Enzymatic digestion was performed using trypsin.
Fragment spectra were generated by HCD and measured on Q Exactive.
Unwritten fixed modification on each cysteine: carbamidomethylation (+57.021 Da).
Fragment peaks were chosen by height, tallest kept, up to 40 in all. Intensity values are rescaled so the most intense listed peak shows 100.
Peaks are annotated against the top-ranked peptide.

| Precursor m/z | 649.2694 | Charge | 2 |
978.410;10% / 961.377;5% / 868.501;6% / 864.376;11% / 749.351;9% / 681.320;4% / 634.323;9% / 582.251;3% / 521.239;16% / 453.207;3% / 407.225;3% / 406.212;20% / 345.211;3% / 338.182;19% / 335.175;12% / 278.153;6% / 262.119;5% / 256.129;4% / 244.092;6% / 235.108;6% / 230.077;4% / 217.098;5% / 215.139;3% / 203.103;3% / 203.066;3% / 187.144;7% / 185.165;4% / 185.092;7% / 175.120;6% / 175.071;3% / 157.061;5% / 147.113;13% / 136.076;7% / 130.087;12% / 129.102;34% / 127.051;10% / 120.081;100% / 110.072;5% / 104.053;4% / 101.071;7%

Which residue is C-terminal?
Lysine (K)

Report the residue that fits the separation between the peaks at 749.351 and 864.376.
Gap of 115.025 observed, consistent with residue mass 115.027 for aspartate (D).

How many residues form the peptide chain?
The peptide is 12 residues long.

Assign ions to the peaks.
* 147.113 = y1
* 278.153 = y2
* 335.175 = y3
* 406.212 = y4
* 521.239 = y5
* 634.323 = y6
* 749.351 = y7
* 864.376 = y8
* 978.410 = y9
* 129.102 = y1-H2O
* 130.087 = y1-NH3
* 230.077 = int. ND
* 244.092 = int. DAG
* 262.119 = int. FN
* 104.053 = imm(M)
* 120.081 = imm(F)

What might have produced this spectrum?
GDFNDDIDAGMK (secure, 99%)

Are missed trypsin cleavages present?
Count: 0.

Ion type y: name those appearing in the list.
y1, y2, y3, y4, y5, y6, y7, y8 and y9.